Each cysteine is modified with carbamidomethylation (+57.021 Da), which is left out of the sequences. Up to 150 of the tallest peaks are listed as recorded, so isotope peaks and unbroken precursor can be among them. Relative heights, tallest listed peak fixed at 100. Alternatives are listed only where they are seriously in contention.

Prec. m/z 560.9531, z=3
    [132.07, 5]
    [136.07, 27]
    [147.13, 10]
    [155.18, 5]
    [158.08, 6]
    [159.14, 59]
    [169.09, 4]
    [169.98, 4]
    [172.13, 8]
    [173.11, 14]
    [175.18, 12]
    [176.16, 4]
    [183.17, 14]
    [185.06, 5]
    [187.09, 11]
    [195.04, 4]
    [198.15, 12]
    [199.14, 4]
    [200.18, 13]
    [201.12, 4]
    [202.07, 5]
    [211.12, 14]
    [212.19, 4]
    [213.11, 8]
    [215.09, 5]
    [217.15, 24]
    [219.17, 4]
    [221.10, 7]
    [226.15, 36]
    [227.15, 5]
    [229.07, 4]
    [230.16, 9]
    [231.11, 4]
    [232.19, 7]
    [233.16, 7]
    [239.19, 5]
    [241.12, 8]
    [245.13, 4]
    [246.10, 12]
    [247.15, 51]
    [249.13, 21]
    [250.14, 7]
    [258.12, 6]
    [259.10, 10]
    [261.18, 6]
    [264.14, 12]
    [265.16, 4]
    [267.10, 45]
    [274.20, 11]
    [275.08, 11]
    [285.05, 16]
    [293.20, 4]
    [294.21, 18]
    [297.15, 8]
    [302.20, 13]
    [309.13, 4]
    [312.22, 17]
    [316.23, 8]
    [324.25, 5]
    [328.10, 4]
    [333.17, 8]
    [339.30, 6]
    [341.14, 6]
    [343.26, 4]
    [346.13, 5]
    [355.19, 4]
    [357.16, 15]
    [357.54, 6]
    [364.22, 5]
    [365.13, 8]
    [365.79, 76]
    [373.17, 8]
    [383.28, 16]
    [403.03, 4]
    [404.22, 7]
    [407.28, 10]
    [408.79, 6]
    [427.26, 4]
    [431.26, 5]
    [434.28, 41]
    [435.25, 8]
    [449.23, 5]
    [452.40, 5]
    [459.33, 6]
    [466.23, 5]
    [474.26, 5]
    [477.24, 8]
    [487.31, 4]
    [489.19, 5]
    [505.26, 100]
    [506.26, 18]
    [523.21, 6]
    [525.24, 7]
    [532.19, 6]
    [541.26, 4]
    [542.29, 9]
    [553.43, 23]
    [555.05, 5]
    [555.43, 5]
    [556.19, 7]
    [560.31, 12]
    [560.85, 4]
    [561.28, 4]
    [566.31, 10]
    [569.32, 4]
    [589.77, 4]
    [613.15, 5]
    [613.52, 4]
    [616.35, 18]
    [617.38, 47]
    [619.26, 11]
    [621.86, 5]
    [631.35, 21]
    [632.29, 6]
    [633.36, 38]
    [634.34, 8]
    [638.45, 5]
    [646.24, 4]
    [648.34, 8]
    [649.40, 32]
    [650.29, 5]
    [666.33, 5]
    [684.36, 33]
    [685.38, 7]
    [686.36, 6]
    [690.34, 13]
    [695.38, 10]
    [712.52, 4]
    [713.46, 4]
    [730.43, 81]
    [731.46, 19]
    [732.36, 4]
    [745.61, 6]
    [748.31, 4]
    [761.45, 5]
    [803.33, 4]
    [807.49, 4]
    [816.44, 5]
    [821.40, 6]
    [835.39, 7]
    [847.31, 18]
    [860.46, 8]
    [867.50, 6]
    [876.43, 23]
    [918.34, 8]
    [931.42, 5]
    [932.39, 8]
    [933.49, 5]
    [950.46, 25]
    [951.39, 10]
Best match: QYEESLDAKPLLM[Oxidation]K, 90%
Modifications: oxidation on M13; Formula: C74H121N17O25S; Theoretical neutral mass: 1679.8440 Da; Precursor error: -3.9 ppm; From protein: Peroxisomal membrane protein MPV17 (AB1Y20_000207, A0AB34K7J3); Species: Prymnesium parvum; Observed mass: 1679.837 Da; Residues whose order the peaks leave open: Q1-Y2, S5-D7, A8-K9, P10-L11
Ion assignments: 136.07 [Y immonium], 147.13 [y1], 264.14 [a2], 274.20 [b2-H2O], 294.21 [y2], 407.28 [y3], 566.31 [y10^2], 617.38 [y5], 619.26 [b5-H2O], 695.38 [y12^2], 816.44 [y7]

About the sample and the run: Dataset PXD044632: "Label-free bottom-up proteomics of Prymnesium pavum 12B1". Species: Prymnesium parvum. Bottom-up label-free proteomics of the haptophyte alga Prymnesium parvum strain 12B1, aimed at finding tryptic peptides that confirm expression of the putative giant PKZILLA polyketide synthase proteins. One cell pellet was digested and injected three times as technical replicates. Conditions of this sample: strain: 12B1; material: lyophilized cell pellet; extract: tryptic peptides (urea/SDS lysate). Peptides were produced with trypsin as the protease. Mass spectrometer: Orbitrap Fusion. Fragmentation method: HCD. MS2 resolution: low (0.5 m/z tolerance).